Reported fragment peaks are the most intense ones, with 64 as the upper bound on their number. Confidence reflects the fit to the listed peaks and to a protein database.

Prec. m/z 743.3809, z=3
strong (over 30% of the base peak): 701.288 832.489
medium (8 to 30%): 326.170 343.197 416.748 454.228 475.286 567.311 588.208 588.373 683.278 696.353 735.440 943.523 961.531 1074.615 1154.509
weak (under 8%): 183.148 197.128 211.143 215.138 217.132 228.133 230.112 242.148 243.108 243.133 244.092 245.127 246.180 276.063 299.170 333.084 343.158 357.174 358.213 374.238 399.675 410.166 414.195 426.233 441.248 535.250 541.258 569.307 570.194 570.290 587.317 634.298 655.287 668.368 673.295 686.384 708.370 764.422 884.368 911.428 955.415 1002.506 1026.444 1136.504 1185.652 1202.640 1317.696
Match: C[Carbamidomethyl]DGPSALPLDQLEPFLTQVK
How sure: almost certain
Formula: C99H158N24O32S
Calculated mass: 2227.1195 Da
Precursor error: +0.6 ppm
Intensity explained: 88%
Residues whose order the peaks leave open: C1-D2, P4-A6, P8-L9, V19-K20
Marked peaks:
  246.180 y2 +VK
  374.238 y3 +Q
  475.286 y4 +T
  588.373 y5 +L
  735.440 y6 +F
  832.489 y7 +P
  416.748 y7(2+)
  961.531 y8 +E
  1074.615 y9 +L
  1317.696 y11 +DQ
  764.422 y13(2+) +PL
  276.063 b2 +C[Carbamidomethyl]D
  333.084 b3 +G
  588.208 b6 +PSA
  701.288 b7 +L
  911.428 b9 +PL
  1026.444 b10 +D
  1154.509 b11 +Q
  943.523 y8-H2O
  1185.652 y10-NH3
  570.194 b6-H2O
  683.278 b7-H2O
  1136.504 b11-H2O
  673.295 a7
  183.148 LP-CO internal
  197.128 LT-H2O internal
  211.143 LP internal
  215.138 LT internal
  217.132 PF-CO internal
  228.133 QV internal
  230.112 TQ internal
  242.148 QL internal
  243.133 LE internal
  244.092 DQ internal
  245.127 PF internal
  326.170 PLD internal
  343.197 LTQ internal
  357.174 LDQ internal
  358.213 PFL internal
  454.228 PLDQ internal
  567.311 PLDQL internal
  587.317 PFLTQ internal
  686.384 PFLTQV internal
  696.353 PLDQLE internal

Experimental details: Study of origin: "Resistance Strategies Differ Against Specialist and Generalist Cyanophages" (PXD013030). Conditions of this sample: organism: Synechococcus; treatment: cyanophage infection. The enzyme used for digestion was trypsin. The spectra come from Q Exactive, and fragmentation was by HCD.